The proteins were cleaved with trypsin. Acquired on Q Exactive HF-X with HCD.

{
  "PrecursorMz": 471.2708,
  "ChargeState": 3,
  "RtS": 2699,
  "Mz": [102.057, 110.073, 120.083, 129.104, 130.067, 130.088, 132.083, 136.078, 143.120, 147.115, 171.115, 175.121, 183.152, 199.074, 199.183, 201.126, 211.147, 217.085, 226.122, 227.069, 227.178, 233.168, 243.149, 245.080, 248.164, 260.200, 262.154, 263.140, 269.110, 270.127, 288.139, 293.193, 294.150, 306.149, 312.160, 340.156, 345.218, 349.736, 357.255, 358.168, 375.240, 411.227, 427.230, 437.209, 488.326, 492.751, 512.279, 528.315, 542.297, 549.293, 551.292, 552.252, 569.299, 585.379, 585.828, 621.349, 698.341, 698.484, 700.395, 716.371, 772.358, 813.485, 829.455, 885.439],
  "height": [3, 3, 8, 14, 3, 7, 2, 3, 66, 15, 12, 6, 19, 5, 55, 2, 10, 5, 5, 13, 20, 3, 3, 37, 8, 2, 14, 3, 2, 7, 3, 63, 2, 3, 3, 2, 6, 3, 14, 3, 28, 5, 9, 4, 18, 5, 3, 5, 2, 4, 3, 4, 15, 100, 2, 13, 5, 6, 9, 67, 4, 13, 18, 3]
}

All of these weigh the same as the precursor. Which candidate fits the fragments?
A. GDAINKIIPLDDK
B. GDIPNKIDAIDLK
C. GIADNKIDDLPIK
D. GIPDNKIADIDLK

C (GIADNKIDDLPIK). For the b and y ions, the match counts are 5 for A, 3 for B, 9 for C and 4 for D.

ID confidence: very strong, 99%
Ion assignments:
- 143.120: a(2)
- 147.115: y(1)
- 357.255: y(3)
- 129.104: y(1)-H2O
- 621.349: y(11) 2+
- 813.485: y(7)
- 171.115: b(2)
- 700.395: y(6)
- 130.088: y(1)-NH3
- 528.315: y(9) 2+
- 260.200: y(2)
- 585.828: y(10) 2+